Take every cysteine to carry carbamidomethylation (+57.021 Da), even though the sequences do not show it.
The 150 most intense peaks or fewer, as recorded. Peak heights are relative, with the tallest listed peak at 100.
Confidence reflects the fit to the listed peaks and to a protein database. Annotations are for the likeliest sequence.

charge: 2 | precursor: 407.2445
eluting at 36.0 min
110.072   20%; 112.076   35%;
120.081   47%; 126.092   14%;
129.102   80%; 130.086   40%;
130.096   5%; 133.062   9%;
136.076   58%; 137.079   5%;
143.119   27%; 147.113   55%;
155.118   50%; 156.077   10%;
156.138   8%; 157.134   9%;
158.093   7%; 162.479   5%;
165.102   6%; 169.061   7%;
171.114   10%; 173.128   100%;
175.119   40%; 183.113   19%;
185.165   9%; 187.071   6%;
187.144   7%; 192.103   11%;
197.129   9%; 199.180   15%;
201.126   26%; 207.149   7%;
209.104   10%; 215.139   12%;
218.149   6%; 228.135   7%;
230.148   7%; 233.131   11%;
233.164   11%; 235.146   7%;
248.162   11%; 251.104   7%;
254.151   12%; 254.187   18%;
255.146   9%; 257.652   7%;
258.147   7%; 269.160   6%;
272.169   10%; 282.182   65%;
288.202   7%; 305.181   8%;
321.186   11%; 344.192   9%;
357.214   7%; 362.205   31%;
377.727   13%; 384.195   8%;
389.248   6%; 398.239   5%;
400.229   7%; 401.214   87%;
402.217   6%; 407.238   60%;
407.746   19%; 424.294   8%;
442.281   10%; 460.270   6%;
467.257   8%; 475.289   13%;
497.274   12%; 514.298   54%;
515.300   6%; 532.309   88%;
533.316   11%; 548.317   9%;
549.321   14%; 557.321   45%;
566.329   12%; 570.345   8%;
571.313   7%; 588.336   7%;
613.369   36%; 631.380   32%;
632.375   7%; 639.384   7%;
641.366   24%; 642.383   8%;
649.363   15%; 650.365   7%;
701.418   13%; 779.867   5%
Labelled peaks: y1+ = 147.113; y2+ = 248.162; y3+ = 305.181; y4+ = 362.205; y5+ = 475.289; y6+ = 532.309; y7+ = 631.380; b2+ = 183.113; b3+ = 282.182; b7+ = 566.329; y1-H2O+ = 129.102; y1-NH3+ = 130.086; y2-H2O+ = 230.148; y4-H2O+ = 344.192; y6-H2O+ = 514.298; y6-H2O++ = 257.652; y6-NH3++ = 258.147; y7-H2O+ = 613.369; b2-H2O+ = 165.102; b7-H2O+ = 548.317; b8-H2O+ = 649.363; a2+ = 155.118; a3+ = 254.187; parent-H2O++ = 398.239; GLG internal = 228.135; y6-H2O+ isotope = 515.300; y6+ isotope = 533.316; b8-H2O+ isotope = 650.365
Proposed sequence: S(-h2o)LVGLGGTK (confidence 0.85)
Formula: C36H64N10O11 | Share of listed intensity explained: 41% | Cleavages seen: 7 of 8 | Protein's organism: Homo sapiens

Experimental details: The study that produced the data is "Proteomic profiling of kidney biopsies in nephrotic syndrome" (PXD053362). The sample originates from Homo sapiens. Experimental condition: material: laser-microdissected kidney biopsy tissue (FFPE); clinical group: idiopathic nephrotic syndrome. Digestion was done with trypsin. Tandem mass spectra were obtained on Orbitrap Exploris 480 by means of HCD fragmentation.